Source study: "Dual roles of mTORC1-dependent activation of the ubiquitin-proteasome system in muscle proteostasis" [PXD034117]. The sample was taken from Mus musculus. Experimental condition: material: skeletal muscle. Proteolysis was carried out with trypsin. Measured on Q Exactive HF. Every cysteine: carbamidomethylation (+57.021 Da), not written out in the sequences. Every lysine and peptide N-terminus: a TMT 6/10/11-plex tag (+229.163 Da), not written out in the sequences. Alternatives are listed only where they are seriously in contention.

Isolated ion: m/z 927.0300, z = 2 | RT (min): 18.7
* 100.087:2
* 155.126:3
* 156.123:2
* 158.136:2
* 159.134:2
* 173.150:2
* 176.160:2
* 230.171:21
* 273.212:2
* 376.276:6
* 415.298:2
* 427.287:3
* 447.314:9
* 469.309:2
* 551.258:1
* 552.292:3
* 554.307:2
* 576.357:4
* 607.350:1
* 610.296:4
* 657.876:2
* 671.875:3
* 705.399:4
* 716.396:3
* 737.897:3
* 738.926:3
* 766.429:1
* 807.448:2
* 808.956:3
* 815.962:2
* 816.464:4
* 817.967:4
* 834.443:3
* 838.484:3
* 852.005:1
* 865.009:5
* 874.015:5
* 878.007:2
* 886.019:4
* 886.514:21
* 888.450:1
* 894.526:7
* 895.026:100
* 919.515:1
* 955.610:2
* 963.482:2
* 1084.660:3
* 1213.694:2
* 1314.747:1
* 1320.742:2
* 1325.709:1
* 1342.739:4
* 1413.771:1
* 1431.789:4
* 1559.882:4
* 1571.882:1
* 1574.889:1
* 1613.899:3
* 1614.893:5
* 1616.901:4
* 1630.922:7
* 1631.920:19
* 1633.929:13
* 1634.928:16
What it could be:
- M(+15.99)RKEEEEAK | good
Mods: oxidation on M1; Theoretical neutral mass: 1852.0333 Da; Precursor error: +6.6 ppm; Backbone bonds with an ion: 8 of 8; Species: Mus musculus; Observed mass: 1852.045 Da; Stretches of unproven order: none
Ion assignments:
* 100.087:2 n/a
* 155.126:3 n/a
* 156.123:2 n/a
* 158.136:2 n/a
* 159.134:2 n/a
* 173.150:2 n/a
* 176.160:2 n/a
* 230.171:21 cleaved tag
* 273.212:2 n/a
* 376.276:6 y1
* 415.298:2 n/a
* 427.287:3 n/a
* 447.314:9 y2
* 469.309:2 b2-CH4SO
* 551.258:1 n/a
* 552.292:3 n/a
* 554.307:2 n/a
* 576.357:4 y3
* 607.350:1 n/a
* 610.296:4 n/a
* 657.876:2 n/a
* 671.875:3 n/a
* 705.399:4 y4
* 716.396:3 n/a
* 737.897:3 n/a
* 738.926:3 y8++
* 766.429:1 n/a
* 807.448:2 n/a
* 808.956:3 n/a
* 815.962:2 n/a
* 816.464:4 n/a
* 817.967:4 n/a
* 834.443:3 y5
* 838.484:3 n/a
* 852.005:1 n/a
* 865.009:5 n/a
* 874.015:5 n/a
* 878.007:2 n/a
* 886.019:4 n/a
* 886.514:21 n/a
* 888.450:1 n/a
* 894.526:7 n/a
* 895.026:100 p-CH4SO++
* 919.515:1 n/a
* 955.610:2 b4-CH4SO
* 963.482:2 y6
* 1084.660:3 b5-CH4SO
* 1213.694:2 b6-CH4SO
* 1314.747:1 n/a
* 1320.742:2 y7
* 1325.709:1 n/a
* 1342.739:4 b7-CH4SO
* 1413.771:1 b8-CH4SO
* 1431.789:4 n/a
* 1559.882:4 n/a
* 1571.882:1 n/a
* 1574.889:1 n/a
* 1613.899:3 n/a
* 1614.893:5 n/a
* 1616.901:4 n/a
* 1630.922:7 n/a
* 1631.920:19 n/a
* 1633.929:13 n/a
* 1634.928:16 n/a